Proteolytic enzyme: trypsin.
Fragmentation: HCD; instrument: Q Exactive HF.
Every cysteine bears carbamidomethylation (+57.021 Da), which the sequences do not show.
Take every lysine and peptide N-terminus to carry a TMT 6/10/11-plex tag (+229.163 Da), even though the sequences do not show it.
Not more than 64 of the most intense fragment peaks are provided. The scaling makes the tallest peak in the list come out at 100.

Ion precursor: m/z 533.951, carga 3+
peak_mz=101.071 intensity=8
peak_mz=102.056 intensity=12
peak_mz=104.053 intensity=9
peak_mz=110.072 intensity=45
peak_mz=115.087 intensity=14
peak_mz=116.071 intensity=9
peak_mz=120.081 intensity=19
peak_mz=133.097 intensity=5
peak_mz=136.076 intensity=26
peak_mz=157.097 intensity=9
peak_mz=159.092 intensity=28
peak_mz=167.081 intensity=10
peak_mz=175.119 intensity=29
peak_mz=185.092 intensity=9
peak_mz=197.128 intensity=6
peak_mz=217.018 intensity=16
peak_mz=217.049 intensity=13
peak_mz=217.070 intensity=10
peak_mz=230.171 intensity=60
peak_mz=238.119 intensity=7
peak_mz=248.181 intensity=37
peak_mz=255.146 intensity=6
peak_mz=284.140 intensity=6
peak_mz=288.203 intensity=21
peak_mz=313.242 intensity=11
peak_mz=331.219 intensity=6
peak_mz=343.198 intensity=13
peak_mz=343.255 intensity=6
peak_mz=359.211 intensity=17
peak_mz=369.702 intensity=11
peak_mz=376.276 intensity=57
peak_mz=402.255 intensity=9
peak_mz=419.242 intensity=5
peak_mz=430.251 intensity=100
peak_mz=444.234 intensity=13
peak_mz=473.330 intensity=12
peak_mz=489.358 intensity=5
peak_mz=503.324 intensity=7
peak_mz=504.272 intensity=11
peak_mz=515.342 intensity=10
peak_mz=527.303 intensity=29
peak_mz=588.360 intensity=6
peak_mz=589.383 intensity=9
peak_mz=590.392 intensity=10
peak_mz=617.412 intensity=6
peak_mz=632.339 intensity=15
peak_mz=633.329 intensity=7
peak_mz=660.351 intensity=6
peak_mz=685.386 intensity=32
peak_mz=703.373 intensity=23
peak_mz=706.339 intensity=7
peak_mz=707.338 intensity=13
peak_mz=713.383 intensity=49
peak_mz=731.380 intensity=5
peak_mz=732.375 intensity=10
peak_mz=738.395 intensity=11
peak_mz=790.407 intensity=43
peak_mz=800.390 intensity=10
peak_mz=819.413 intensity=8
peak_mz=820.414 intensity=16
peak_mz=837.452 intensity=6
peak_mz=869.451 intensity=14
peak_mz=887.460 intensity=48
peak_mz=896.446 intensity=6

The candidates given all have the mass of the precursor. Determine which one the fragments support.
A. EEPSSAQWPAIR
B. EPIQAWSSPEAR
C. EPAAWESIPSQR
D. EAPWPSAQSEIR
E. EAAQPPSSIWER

Option: D; peptide: EAPWPSAQSEIR.

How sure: firm
Peak identities: y1 (175.119), y2 (288.203), y5 (632.339), y6 (703.373), y7 (790.407), y8 (887.460), y8^2+ (444.234), b1 (359.211), b2 (430.251), b3 (527.303), b4 (713.383), y8-H2O (869.451), a1 (331.219), a2 (402.255), a4 (685.386), int(PS-CO) (157.097), int(PS-H2O) (167.081), int(PS) (185.092), int(PW) (284.140), imm Q (101.071), imm E (102.056), imm W (159.092), cleaved tag (230.171)